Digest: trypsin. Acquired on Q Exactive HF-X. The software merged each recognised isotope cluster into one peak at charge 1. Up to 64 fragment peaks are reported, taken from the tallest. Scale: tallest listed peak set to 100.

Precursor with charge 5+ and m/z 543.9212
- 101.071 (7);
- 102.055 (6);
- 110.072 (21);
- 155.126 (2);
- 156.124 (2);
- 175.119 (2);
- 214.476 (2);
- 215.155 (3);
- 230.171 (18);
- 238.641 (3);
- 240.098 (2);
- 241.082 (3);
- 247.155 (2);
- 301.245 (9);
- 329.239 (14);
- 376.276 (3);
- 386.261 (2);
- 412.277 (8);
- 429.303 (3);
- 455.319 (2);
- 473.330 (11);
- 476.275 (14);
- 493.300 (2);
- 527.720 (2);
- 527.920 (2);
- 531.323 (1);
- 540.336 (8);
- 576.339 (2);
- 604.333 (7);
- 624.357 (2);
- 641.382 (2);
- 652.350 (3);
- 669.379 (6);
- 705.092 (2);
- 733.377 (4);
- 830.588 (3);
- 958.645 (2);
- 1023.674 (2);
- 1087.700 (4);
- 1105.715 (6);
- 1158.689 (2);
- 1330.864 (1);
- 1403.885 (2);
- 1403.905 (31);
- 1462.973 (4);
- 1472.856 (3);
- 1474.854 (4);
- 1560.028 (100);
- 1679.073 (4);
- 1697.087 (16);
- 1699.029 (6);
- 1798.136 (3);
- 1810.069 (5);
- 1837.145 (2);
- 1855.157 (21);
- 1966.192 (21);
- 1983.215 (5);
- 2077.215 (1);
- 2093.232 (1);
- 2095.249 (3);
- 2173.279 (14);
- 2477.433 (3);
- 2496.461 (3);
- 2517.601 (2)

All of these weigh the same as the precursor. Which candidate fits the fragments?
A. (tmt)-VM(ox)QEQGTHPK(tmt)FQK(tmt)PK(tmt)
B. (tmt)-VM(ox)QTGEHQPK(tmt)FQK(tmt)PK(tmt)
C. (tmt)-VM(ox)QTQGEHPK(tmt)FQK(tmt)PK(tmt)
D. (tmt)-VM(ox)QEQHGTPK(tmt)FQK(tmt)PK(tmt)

Choice A ((tmt)-VM(ox)QEQGTHPK(tmt)FQK(tmt)PK(tmt)). The b and y ions that match come to 15 for A, 10 for B, 11 for C and 13 for D.

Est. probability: 0.99
Peak assignments:
  1560.028 y7
  1855.157 y10
  1966.192 y11-NH3
  110.072 imm(H)
  230.171 intact tag
  1697.087 y8
  476.275 b2
  329.239 b1
  473.330 y2
  301.245 a1
  540.336 b3-CH4SO
  412.277 b2-CH4SO
  101.071 imm(Q)
  604.333 b3
  669.379 b4-CH4SO
  102.055 imm(E)
  1105.715 y5
  1983.215 y11
  1462.973 y6
  733.377 b4
  1087.700 PK(tmt)FQK(tmt) internal
  1798.136 y9
  376.276 y1
  2095.249 y12-NH3
  830.588 y3
  1837.145 y10-H2O
  455.319 y2-H2O
  958.645 y4
  576.339 a3